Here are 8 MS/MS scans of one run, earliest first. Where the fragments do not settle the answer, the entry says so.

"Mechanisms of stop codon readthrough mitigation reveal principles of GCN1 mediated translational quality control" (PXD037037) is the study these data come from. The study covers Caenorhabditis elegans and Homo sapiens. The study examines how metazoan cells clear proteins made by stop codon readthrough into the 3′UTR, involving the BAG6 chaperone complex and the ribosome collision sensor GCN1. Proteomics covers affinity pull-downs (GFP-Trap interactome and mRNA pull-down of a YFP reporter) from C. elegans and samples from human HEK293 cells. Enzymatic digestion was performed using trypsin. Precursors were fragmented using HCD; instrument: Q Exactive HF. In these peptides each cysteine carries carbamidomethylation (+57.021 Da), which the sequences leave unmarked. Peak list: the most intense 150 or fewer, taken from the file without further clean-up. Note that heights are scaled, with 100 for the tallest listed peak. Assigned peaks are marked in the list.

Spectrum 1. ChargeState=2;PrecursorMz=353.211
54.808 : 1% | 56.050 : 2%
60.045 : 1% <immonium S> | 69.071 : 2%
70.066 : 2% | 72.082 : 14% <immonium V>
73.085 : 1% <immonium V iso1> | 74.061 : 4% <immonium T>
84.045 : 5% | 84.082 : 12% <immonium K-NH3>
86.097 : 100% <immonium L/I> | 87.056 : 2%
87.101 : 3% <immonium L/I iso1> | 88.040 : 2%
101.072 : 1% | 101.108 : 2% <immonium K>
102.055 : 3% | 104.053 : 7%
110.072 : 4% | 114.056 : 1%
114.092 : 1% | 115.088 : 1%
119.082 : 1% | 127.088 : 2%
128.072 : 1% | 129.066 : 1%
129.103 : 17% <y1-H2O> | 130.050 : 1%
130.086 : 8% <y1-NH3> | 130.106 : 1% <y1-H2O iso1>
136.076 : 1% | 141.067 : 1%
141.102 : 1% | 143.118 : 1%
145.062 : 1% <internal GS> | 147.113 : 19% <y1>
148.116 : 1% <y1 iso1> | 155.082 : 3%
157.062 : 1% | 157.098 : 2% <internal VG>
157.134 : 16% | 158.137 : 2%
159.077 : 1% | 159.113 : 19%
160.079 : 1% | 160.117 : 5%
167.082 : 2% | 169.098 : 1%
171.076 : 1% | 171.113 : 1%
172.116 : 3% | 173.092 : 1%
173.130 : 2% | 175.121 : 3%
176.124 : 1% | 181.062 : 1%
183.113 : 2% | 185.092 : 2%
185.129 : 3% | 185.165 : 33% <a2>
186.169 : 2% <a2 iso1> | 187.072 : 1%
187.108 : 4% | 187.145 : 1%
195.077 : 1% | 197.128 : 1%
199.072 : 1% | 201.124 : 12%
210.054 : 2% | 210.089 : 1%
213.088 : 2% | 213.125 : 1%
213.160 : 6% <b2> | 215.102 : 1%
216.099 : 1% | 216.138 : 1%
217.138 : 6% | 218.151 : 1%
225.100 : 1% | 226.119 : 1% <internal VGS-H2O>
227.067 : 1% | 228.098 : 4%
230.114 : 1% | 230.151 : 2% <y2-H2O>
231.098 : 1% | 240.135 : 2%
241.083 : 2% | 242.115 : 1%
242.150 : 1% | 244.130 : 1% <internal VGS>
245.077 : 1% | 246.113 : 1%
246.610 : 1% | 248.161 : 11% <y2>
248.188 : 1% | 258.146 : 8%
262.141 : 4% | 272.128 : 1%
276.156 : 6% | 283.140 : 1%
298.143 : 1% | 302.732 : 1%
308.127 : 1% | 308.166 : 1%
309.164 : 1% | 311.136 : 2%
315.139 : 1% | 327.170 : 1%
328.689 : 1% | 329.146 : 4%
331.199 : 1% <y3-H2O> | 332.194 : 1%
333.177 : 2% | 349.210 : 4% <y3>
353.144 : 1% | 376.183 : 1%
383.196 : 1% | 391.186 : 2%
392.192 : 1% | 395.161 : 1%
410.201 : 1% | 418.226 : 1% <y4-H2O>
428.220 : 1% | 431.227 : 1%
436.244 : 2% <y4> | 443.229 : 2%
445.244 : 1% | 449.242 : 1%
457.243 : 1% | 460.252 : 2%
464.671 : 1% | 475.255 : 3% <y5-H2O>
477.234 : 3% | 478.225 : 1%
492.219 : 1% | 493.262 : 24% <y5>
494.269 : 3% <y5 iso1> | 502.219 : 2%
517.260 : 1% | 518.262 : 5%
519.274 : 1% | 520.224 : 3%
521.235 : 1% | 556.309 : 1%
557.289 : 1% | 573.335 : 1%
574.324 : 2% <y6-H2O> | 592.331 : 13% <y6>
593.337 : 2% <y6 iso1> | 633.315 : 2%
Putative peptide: IVGSTTK, probability 0.95
Elemental formula: C30H56N8O11
Calculated monoisotopic mass: 704.4069 Da
Bonds covered: 6 of 6
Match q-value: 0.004

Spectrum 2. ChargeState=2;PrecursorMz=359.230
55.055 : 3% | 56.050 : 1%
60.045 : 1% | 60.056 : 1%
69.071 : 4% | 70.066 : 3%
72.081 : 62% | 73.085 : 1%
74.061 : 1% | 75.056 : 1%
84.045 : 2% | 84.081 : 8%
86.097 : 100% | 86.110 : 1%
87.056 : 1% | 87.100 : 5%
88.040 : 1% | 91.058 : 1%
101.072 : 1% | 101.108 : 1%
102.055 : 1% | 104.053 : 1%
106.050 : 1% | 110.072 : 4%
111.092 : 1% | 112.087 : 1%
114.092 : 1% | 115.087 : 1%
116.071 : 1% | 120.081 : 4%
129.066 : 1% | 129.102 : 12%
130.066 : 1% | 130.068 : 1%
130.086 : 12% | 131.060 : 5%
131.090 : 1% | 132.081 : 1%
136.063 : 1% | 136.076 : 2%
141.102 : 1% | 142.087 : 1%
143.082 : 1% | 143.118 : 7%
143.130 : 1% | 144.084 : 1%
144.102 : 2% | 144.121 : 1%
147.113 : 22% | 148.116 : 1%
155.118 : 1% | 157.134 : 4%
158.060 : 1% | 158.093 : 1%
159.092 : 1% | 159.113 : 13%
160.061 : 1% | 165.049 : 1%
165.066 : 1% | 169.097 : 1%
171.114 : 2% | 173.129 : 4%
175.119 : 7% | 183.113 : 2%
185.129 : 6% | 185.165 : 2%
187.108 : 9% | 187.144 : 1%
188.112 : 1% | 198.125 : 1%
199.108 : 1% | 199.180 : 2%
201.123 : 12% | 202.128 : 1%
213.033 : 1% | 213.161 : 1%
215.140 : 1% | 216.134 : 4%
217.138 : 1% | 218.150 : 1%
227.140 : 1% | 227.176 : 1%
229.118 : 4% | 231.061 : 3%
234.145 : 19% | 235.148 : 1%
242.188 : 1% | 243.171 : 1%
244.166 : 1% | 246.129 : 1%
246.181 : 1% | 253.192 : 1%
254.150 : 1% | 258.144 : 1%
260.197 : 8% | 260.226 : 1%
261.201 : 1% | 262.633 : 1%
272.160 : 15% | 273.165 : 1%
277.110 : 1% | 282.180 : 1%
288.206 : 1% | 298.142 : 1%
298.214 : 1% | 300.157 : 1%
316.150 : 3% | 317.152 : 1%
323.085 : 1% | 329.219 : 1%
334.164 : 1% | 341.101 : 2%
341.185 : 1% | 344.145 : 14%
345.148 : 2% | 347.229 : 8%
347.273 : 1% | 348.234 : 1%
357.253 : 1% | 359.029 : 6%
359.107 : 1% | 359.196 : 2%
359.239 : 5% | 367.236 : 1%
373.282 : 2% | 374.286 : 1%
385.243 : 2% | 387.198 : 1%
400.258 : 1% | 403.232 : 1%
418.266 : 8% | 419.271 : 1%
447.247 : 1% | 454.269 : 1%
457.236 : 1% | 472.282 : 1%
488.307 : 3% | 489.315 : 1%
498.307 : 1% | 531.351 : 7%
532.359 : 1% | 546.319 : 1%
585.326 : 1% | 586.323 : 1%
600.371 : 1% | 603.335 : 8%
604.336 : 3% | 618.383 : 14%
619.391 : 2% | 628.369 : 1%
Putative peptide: none found

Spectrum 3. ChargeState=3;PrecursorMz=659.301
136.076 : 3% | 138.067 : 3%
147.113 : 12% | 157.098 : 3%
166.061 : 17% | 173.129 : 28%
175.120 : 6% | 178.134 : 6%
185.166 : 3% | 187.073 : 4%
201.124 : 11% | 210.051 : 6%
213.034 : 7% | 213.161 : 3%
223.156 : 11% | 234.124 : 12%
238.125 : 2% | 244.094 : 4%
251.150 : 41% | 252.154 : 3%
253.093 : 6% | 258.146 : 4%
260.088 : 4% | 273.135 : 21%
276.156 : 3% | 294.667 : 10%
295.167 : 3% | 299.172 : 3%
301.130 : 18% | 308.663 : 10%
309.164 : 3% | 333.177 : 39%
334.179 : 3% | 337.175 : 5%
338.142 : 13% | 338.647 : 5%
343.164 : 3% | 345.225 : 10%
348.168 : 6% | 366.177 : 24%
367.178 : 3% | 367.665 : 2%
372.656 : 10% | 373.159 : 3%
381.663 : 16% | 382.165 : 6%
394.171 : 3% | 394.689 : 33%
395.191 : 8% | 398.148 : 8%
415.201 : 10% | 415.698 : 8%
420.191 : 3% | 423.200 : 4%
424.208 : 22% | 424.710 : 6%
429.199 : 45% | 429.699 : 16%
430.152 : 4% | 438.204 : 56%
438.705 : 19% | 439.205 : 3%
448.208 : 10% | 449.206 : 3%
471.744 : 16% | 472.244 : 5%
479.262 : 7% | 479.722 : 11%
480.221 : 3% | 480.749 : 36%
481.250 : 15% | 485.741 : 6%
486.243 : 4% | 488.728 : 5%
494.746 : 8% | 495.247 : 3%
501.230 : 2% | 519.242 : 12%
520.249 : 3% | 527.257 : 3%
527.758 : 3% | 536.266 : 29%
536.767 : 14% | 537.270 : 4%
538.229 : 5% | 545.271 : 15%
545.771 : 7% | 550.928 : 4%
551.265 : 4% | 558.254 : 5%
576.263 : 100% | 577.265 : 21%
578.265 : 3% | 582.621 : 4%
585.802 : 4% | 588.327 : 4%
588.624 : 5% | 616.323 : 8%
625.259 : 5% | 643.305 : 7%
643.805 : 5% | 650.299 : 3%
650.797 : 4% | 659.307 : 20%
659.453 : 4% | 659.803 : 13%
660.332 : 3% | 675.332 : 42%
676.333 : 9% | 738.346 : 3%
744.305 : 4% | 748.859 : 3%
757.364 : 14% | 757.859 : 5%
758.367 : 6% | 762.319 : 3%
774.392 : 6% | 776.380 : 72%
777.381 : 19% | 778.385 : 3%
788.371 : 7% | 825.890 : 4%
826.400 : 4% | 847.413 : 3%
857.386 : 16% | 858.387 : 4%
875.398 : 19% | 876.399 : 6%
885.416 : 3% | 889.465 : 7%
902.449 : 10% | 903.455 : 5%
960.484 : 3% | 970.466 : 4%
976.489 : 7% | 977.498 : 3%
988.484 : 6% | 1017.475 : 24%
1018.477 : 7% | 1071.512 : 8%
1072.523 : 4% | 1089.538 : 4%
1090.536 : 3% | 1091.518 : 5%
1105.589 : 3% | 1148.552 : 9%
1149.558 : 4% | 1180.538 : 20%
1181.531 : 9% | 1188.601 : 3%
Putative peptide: not identified

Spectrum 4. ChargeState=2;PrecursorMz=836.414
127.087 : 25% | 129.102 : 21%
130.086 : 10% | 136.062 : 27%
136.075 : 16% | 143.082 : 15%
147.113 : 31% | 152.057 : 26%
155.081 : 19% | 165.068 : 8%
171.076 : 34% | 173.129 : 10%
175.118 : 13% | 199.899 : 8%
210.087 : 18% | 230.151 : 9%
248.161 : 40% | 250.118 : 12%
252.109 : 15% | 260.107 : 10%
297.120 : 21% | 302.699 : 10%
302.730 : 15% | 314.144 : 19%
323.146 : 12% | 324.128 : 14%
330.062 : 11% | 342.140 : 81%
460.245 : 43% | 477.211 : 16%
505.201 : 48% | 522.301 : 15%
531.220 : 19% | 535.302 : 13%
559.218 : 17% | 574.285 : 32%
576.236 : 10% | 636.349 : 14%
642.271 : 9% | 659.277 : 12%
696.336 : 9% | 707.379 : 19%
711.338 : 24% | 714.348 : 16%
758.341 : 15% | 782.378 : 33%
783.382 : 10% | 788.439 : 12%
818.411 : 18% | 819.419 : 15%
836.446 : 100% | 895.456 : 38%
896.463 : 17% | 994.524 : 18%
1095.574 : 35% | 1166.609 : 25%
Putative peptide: no reliable match

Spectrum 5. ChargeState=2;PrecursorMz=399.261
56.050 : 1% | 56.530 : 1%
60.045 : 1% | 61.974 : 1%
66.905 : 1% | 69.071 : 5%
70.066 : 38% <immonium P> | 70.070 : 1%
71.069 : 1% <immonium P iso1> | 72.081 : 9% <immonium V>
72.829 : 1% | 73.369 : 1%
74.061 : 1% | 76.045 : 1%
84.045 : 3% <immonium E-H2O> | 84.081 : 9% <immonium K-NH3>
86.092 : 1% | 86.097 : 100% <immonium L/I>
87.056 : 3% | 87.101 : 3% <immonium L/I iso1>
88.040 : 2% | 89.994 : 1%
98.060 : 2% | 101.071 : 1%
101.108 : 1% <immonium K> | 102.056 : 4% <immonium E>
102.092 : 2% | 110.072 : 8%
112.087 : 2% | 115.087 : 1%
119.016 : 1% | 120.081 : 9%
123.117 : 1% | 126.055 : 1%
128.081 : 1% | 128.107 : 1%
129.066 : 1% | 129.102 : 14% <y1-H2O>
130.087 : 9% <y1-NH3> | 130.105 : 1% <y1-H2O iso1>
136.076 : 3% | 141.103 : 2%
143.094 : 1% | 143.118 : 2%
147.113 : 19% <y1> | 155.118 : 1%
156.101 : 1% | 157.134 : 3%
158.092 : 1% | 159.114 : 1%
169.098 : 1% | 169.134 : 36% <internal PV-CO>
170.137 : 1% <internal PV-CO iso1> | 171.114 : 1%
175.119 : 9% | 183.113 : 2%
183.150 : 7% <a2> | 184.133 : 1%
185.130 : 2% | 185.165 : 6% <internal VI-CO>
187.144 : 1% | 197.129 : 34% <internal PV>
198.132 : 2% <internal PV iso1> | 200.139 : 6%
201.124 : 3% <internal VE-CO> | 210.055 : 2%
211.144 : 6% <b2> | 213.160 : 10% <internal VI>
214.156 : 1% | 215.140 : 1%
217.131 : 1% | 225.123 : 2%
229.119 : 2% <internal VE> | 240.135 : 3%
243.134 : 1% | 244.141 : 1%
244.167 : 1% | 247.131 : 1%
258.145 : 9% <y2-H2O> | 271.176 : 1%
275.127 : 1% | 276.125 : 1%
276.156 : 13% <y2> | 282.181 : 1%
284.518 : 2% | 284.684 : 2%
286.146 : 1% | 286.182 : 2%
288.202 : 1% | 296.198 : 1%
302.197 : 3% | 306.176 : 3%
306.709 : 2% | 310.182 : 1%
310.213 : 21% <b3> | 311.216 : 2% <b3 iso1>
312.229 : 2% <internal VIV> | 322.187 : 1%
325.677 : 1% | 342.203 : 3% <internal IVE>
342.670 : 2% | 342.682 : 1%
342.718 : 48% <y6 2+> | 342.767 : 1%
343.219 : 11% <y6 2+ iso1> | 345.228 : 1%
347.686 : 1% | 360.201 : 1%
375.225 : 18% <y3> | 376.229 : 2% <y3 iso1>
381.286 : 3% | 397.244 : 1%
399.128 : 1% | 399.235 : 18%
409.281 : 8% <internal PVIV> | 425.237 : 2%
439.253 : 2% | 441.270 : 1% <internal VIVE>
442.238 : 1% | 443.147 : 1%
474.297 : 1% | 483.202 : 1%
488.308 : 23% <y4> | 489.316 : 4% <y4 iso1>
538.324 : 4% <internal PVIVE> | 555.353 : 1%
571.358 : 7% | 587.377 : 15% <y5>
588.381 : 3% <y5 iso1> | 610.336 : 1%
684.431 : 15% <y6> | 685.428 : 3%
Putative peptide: IPVIVEK, probability 0.90
Elemental formula: C38H68N8O10
Calculated monoisotopic mass: 796.5058 Da
Bonds covered: 6 of 6
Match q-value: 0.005

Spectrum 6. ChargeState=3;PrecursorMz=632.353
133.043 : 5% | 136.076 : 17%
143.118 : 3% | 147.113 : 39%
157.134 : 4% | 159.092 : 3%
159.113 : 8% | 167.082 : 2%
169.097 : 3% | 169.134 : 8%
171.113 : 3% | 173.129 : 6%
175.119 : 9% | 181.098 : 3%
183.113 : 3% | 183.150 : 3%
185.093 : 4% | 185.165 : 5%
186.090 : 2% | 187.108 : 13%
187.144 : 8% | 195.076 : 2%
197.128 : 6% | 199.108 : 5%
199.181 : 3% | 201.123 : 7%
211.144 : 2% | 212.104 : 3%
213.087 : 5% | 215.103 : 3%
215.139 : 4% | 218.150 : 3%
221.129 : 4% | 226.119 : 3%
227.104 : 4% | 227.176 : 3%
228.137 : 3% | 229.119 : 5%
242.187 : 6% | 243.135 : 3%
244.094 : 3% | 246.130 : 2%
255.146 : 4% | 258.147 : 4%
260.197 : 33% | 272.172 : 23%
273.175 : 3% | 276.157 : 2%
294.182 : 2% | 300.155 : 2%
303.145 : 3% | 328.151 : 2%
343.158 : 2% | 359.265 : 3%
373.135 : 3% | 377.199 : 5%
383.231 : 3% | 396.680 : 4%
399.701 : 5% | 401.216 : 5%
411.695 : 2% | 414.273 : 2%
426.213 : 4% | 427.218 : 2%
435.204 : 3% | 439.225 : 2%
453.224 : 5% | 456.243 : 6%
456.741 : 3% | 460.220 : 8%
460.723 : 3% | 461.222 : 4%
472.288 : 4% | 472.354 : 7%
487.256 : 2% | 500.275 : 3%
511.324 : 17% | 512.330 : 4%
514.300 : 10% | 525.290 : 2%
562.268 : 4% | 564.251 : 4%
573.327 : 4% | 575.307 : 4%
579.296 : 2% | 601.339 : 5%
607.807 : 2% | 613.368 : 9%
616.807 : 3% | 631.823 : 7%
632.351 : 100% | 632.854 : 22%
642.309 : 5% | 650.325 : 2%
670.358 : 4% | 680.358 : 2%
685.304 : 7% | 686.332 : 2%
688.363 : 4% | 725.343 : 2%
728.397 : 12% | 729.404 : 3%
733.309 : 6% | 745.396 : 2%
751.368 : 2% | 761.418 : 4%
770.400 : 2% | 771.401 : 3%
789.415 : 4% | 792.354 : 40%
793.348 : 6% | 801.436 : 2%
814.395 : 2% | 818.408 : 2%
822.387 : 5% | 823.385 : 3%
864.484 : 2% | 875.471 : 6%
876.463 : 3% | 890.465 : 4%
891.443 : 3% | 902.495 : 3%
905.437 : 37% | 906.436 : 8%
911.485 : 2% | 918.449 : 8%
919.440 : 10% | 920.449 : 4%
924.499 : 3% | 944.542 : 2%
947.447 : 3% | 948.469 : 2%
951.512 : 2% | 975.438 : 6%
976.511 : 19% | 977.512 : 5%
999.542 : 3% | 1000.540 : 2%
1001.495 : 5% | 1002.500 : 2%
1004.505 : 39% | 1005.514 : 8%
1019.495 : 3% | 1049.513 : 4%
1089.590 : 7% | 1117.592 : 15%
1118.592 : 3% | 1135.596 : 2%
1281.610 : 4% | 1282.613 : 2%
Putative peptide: not identified

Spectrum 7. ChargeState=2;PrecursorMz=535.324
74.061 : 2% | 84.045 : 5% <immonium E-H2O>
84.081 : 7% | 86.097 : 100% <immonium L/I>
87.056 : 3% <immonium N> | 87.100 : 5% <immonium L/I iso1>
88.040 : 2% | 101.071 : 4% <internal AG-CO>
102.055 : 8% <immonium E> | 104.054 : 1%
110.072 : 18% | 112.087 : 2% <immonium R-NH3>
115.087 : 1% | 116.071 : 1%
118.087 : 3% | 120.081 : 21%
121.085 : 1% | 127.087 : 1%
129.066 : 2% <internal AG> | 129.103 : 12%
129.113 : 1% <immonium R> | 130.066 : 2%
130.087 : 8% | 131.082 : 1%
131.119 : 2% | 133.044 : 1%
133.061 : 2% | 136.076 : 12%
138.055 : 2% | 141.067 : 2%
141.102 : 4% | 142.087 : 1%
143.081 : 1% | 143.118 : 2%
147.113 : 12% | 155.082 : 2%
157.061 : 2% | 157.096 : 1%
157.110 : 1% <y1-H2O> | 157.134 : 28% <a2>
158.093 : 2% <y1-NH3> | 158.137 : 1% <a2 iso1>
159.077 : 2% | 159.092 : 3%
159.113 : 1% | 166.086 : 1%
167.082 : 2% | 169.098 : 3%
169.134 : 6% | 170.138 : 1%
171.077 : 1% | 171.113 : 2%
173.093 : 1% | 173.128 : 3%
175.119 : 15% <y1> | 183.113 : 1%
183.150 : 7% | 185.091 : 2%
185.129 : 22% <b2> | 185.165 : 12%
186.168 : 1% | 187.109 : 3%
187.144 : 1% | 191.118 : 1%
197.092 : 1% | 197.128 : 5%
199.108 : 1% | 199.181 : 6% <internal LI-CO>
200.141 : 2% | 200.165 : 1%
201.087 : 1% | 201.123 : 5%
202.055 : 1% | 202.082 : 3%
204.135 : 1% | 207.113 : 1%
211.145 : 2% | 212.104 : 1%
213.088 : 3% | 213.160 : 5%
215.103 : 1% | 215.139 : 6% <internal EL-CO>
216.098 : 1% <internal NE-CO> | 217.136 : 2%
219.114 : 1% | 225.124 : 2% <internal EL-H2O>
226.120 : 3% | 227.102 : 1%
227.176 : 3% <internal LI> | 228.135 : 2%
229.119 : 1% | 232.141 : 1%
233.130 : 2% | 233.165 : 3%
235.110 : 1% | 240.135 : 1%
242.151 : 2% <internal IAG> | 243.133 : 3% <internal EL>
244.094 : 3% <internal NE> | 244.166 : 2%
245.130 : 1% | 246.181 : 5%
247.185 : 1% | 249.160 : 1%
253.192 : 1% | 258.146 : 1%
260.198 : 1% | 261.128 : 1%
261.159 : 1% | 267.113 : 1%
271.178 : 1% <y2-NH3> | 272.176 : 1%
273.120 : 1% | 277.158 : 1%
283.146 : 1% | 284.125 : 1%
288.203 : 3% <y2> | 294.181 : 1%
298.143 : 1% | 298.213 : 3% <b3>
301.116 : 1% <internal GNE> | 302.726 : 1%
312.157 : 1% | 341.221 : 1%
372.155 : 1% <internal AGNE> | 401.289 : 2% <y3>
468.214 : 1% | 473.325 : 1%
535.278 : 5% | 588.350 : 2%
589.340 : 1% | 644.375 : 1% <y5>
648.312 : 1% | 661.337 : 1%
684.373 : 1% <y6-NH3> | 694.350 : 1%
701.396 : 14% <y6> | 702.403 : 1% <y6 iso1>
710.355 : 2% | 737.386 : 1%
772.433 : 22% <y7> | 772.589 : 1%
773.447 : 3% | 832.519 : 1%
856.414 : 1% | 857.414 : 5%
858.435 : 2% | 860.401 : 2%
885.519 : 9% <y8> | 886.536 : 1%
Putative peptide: ALIAGNELLR, probability 0.90
Elemental formula: C47H84N14O14
Calculated monoisotopic mass: 1068.6291 Da
Bonds covered: 7 of 9
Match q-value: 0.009

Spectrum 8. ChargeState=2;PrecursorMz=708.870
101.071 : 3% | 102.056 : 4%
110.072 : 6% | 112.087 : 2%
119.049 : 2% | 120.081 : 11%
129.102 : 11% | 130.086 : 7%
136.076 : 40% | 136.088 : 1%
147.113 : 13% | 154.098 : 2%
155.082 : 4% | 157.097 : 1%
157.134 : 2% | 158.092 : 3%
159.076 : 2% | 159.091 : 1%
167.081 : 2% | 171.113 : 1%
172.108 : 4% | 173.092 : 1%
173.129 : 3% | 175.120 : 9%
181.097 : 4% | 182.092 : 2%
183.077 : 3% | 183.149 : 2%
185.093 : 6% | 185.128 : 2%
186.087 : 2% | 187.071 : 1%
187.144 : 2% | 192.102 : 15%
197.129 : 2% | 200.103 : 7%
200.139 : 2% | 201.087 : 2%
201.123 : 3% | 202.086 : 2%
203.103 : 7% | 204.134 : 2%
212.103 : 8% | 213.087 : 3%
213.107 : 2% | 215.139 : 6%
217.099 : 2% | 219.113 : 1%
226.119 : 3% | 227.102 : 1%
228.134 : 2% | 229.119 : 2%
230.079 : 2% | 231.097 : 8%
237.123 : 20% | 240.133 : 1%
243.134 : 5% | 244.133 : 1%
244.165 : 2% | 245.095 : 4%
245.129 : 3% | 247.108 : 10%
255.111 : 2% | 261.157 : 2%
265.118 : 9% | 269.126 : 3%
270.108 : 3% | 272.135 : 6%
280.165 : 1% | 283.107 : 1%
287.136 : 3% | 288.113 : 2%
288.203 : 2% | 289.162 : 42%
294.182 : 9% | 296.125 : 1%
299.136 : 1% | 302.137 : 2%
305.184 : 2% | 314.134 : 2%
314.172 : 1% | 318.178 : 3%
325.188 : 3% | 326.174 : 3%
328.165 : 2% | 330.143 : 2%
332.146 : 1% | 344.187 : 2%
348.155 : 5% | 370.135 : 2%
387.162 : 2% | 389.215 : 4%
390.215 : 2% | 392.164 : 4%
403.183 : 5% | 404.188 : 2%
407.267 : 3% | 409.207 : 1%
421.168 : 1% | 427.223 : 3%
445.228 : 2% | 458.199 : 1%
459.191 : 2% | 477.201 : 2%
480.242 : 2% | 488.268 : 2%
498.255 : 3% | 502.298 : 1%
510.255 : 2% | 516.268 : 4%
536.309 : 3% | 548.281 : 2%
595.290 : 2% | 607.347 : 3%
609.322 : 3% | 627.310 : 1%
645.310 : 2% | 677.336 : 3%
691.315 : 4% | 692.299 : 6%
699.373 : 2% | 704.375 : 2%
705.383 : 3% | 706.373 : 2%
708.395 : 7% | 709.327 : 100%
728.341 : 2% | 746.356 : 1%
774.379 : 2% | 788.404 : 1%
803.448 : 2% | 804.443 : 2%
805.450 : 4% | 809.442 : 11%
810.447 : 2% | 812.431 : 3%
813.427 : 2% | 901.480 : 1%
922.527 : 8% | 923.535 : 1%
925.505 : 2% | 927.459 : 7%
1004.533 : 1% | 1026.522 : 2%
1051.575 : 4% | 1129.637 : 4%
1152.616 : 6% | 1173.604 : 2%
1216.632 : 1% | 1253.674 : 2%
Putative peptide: unidentified